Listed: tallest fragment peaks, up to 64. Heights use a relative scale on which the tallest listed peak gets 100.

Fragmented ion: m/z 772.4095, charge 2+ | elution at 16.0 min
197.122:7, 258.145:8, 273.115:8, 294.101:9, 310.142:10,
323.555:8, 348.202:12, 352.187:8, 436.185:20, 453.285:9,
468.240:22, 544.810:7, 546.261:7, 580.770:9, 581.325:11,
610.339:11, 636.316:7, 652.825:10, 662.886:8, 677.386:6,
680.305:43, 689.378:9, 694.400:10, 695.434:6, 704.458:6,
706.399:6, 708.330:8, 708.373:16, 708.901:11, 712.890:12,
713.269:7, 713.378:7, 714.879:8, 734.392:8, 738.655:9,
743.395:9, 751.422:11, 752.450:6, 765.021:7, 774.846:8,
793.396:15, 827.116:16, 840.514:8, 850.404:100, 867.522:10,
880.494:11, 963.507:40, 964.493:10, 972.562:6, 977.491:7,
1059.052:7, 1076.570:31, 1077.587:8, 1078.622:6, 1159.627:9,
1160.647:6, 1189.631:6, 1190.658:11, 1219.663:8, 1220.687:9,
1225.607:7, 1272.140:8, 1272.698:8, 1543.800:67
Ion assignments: 436.185 [y3], 680.305 [y5], 793.396 [y6], 850.404 [y7], 963.507 [y8], 1076.570 [y9], 1189.631 [y10], 708.373 [y12++], 468.240 [b4], 581.325 [b5], 694.400 [b6], 751.422 [b7], 258.145 [y2-H2O], 1543.800 [parent]
Peptide: (cam)-APEILLGLPFC(cam)EK (0.90)
Molecular formula: C71H114N16O20S; Calculated monoisotopic mass: 1542.8116 Da; Precursor mass error: -4.6 ppm; Matched intensity: 49%; Bond coverage: 8 of 12; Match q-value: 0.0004; Protein: Homeodomain-interacting protein kinase 4 (Hipk4, Q3V016); Residues: 183-195; Organism: Mus musculus; Residues whose order the peaks leave open: P2-E3, P9-F10, C11-K13

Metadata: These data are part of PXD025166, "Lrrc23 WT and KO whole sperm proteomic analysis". The sample originates from Mus musculus. Sample details: material: sperm; genotype: wild type; extract: urea lysate, trypsin digest. Protease: trypsin. Data acquired on timsTOF Pro.